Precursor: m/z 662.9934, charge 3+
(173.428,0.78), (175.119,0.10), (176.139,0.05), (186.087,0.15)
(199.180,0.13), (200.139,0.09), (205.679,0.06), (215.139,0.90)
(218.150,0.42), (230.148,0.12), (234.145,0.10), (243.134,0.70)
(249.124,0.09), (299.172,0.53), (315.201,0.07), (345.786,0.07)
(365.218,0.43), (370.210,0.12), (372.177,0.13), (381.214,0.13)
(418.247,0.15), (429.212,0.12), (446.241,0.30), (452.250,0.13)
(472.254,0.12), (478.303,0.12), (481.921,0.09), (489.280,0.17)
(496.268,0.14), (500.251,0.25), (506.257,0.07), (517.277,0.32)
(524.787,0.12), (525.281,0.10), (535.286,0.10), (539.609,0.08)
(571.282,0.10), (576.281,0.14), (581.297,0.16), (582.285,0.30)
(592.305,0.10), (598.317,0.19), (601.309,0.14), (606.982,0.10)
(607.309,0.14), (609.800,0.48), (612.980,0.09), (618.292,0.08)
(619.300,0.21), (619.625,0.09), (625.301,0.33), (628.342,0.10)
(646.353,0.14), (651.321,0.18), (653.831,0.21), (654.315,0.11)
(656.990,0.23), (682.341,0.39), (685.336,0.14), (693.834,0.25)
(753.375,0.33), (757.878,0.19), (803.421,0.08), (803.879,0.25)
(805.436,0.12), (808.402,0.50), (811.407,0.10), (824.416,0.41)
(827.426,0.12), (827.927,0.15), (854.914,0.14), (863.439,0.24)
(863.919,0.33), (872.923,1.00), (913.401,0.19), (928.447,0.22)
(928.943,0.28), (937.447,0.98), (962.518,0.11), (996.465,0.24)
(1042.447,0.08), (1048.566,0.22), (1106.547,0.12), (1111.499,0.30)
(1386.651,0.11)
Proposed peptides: {"IEETKFKDGDAATEAYAK": "99%"}
Theoretical neutral mass: 1985.9582 Da; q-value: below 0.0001; Order not fixed by the main ion series: F6-K7, G9-D10, A17-K18
Identified fragments:
y2 218.15
y3 381.21
y4 452.25
y5 581.30
y6 682.34
y7 753.38
y8 824.42
y10 996.47
y11 1111.50
y13 1386.65
y13^2+ 693.83
y14^2+ 757.88
y15^2+ 808.40
y16^2+ 872.92
y17^2+ 937.45
y17^3+ 625.30
b2 243.13
b3 372.18
b10^2+ 582.29
b15^2+ 803.88
y2-H2O 200.14
y16-H2O^2+ 863.92
y17-H2O^2+ 928.45
a2 215.14
precursor-H2O^3+ 656.99
internal-TK 230.15
y17-H2O^2+ M+1 928.94

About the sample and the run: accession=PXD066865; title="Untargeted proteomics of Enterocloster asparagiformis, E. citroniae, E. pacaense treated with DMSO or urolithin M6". Sample conditions: material: cell lysate; treatment: vehicle (DMSO); time: 4 h. Digestion: trypsin. Spectrometer: Orbitrap Fusion.